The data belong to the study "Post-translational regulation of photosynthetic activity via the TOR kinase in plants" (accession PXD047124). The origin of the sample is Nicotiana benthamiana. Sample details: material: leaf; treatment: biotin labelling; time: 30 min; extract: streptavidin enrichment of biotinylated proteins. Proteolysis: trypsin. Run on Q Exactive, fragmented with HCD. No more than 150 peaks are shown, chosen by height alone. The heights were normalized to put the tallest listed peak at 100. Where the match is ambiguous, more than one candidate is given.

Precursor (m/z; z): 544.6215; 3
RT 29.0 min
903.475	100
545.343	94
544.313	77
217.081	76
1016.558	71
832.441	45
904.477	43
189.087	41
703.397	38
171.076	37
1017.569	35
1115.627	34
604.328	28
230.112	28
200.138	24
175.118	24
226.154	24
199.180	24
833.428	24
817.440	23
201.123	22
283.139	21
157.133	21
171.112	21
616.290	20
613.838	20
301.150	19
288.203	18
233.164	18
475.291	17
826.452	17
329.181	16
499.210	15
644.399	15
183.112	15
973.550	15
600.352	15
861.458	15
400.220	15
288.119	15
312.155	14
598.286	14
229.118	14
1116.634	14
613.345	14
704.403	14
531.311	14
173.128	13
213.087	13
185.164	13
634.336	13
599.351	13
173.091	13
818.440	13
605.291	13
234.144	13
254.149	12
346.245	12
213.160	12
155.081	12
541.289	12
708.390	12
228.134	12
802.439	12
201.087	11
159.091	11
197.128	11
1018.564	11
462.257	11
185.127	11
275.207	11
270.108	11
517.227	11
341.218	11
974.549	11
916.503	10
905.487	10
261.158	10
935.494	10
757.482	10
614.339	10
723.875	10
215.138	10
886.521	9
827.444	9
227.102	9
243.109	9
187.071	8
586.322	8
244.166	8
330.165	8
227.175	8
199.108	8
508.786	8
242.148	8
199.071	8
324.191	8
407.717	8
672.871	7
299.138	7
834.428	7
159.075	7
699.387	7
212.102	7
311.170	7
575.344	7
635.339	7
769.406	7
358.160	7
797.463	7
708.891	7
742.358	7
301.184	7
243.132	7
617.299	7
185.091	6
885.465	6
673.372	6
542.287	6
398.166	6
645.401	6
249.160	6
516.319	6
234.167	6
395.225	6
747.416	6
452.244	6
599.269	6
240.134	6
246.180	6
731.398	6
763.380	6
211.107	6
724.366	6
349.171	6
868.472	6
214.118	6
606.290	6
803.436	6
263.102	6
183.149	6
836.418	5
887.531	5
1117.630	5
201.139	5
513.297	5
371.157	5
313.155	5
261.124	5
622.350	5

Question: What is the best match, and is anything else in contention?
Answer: TDATQVLAEVEEAKK
Chance of being right: 99%

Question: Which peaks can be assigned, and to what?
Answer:
int. AT-H2O 155.08
int. LA-CO 157.13
int. DA-CO 159.08
int. AT 173.09
int. LA 185.13
int. VL-CO 185.16
int. DA 187.07
a2 189.09
b2-H2O 199.07
int. AK 200.14
int. AE 201.09
int. EV-CO 201.12
int. AK iso1 201.14
int. EV-H2O 211.11
int. TQ-H2O 212.10
int. VL 213.16
b2 217.08
int. QV 228.13
int. EV 229.12
int. TQ 230.11
b3-H2O 270.11
y2 275.21
int. ATQ-H2O 283.14
b3 288.12
int. ATQ 301.15
int. TQV-H2O 311.17
int. TQV 329.18
int. QVL 341.22
y3 346.25
int. EVE 358.16
b4-H2O 371.16
int. ATQV 400.22
y7-H2O++ 407.72
y8++ 452.24
y4 475.29
b5-H2O 499.21
y9++ 508.79
b5 517.23
y5-H2O 586.32
b6-H2O 598.29
b6-NH3 599.27
y5 604.33
y11-H2O++ 613.35
y11-NH3++ 613.84
y11-NH3++ iso1 614.34
b6 616.29
b6 iso1 617.30
y11++ 622.35
y12++ 672.87
y12++ iso1 673.37
y13-H2O++ 699.39
y6 703.40
y6 iso1 704.40
y13++ 708.39
y13++ iso1 708.89
y7 832.44
y8-H2O 885.47
y8 903.48
y8 iso1 904.48
y8 iso2 905.49
y9 1016.56
y9 iso1 1017.57
y9 iso2 1018.56
y10 1115.63
y10 iso1 1116.63
y10 iso2 1117.63

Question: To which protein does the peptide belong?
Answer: Ribulose bisphosphate carboxylase small subunit, chloroplastic 1 (RBCS1, P69250, Nicotiana sylvestris), residues 135 to 149 (not unique: other genes encoding it, 12).